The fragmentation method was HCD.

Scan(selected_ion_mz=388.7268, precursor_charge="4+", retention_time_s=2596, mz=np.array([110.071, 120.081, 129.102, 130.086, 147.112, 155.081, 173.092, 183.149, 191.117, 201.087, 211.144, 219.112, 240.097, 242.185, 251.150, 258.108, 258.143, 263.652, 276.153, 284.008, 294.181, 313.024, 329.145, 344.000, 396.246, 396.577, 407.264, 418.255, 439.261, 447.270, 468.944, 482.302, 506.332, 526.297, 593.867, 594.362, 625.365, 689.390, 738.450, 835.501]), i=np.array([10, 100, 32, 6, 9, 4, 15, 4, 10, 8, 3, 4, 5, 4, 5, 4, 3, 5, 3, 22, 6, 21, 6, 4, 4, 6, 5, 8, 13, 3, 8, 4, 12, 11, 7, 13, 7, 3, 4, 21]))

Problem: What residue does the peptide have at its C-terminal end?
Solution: K (lysine).

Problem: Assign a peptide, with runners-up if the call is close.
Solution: FAEQLKPLVHLEK
Reliability: 0.99
Competing matches: none in contention

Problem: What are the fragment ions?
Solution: 147.112 = y1, 276.153 = y2, 526.297 = y4, 263.652 = y4(2+), 625.365 = y5, 738.450 = y6, 835.501 = y7, 418.255 = y7(2+), 482.302 = y8(2+), 468.944 = y12(3+), 219.112 = b2, 129.102 = y1-18, 130.086 = y1-17, 258.143 = y2-18, 593.867 = y10-18(2+), 594.362 = y10-17(2+), 191.117 = a2, 173.092 = internal AE-28, 183.149 = internal PL-28, 201.087 = internal AE, 211.144 = internal PL, 240.097 = internal EQ-18, 242.185 = internal LK, 251.150 = internal HL, 258.108 = internal EQ, 329.145 = internal AEQ, 447.270 = internal PLVH, 110.071 = immonium H, 120.081 = immonium F

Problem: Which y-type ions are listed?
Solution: y1, y2, y4, y5, y6, y7, y8 and y12.

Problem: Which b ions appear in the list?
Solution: b2.